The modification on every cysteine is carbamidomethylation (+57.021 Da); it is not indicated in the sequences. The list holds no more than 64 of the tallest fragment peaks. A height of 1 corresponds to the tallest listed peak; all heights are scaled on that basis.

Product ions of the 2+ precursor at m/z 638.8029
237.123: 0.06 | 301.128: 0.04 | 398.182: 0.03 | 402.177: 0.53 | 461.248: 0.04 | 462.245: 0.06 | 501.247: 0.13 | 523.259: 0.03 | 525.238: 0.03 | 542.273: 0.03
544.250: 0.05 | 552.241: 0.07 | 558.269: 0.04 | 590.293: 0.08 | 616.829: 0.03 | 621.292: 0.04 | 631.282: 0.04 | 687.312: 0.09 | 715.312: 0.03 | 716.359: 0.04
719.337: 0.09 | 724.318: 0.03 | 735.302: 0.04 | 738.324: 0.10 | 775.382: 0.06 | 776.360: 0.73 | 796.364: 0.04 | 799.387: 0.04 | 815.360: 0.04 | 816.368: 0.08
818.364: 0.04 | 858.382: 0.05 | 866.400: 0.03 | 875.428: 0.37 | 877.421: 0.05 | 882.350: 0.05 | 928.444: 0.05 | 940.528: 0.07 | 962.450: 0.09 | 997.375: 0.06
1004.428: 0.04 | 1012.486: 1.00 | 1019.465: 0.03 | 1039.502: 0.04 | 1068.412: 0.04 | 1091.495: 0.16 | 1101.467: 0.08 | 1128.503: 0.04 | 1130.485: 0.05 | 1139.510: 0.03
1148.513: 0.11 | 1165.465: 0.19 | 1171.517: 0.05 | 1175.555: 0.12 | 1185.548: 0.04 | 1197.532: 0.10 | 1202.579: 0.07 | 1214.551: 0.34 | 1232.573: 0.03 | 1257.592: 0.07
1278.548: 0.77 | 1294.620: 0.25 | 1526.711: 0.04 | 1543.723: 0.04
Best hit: TYHVGEQWQ(+0.98)K [55%]; alternatively TYHVGEQ(+0.98)WQK [40%]
The site of the modification is ambiguous.
Protein's organism: Homo sapiens
Measured neutral mass: 1275.591 Da
Labelled peaks, assuming the first:
- 237.123: a2+
- 301.128: int. YH
- 402.177: b3+
- 501.247: b4+
- 558.269: b5+
- 590.293: y4+
- 687.312: b6+
- 719.337: y5+
- 776.360: y6+
- 875.428: y7+
- 1012.486: y8+
- 1130.485: b9+
- 1175.555: y9+

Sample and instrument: Sample organism: Homo sapiens. enzyme=trypsin. What were the spectra measured on? timsTOF Pro. Note that fragments of known charge are reported as if singly charged.